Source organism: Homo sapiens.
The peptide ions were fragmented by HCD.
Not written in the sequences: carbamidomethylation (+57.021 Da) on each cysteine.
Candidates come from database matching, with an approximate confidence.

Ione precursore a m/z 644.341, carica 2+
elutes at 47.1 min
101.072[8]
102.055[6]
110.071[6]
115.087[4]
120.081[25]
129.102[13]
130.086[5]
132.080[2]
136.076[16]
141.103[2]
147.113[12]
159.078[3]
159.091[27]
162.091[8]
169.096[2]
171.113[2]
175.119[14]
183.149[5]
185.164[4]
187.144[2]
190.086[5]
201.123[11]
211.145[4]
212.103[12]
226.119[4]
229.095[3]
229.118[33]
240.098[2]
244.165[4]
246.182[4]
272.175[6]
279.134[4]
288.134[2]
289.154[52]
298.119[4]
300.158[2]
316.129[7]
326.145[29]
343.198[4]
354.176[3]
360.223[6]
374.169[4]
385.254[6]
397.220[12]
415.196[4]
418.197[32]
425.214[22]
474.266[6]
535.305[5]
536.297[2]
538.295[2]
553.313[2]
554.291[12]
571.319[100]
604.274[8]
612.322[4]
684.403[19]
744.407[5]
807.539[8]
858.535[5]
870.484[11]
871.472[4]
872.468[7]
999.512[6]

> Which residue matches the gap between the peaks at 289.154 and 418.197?
They sit 129.043 apart, and that matches glutamate (E) (residue mass 129.043).

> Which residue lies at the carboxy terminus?
K, lysine.

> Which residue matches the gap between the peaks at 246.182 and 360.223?
Gap: 114.041 | Match: asparagine (N) | Residue mass: 114.043

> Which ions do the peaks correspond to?
y5 571.319 | b2 289.154 | internal-VE 229.118 | b3 418.197 | internal-PNN 326.145 | immonium W 159.091 | immonium F 120.081 | internal-PNNV 425.214 | y6 684.403 | y1-H2O 129.102 | y1 147.113 | internal-PN 212.103 | internal-WIP 397.220 | y5-NH3 554.291 | internal-VE-CO 201.123 | y7 870.484 | a1 162.091 | b4 604.274 | internal-EW 316.129 | immonium E 102.055 | y3 360.223 | y4 474.266 | y1-NH3 130.086 | b1 190.086 | internal-IP-CO 183.149 | internal-VEW 415.196 | internal-EW-H2O 298.119 | y3-NH3 343.198 | y2 246.182 | internal-IP 211.145 | internal-NN 229.095 | internal-EW-CO 288.134

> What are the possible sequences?
  (+42.01)-FVEWIPNNVK [0.99]

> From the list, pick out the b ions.
b1, b2, b3 and b4.

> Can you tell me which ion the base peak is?
Ion y5 is the peak at m/z 571.319: the last 5 residues (PNNVK), charge 1+.